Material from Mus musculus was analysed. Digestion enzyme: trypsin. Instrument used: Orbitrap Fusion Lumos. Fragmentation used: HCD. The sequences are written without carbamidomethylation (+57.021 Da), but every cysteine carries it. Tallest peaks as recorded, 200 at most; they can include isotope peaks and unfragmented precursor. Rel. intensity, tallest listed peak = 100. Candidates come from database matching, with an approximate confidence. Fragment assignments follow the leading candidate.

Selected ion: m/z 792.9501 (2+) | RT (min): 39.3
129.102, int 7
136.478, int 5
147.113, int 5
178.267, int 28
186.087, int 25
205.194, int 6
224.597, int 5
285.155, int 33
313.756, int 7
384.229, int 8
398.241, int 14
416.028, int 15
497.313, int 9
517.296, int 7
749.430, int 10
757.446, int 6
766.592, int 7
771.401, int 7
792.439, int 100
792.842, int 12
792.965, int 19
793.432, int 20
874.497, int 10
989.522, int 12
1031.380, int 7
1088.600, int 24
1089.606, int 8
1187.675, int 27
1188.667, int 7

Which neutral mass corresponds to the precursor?
Result 1583.886 Da; calc: (m/z − 1.00728) × 2.

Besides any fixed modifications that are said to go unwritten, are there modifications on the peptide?
Modifications to report: none.

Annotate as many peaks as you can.
147.113 = y1 | 517.296 = y4 | 874.497 = y7 | 989.522 = y8 | 1088.600 = y9 | 1187.675 = y10 | 757.446 = y13++ | 186.087 = b2 | 285.155 = b3 | 398.241 = b4 | 497.313 = b5 | 129.102 = y1-H2O | 1089.606 = y9 iso1

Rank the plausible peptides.
ANVIVVDTQKQLEK 0.99

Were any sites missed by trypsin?
1, on the C-terminal side of K10.

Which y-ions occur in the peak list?
y1, y4, y7, y8, y9, y10 and y13.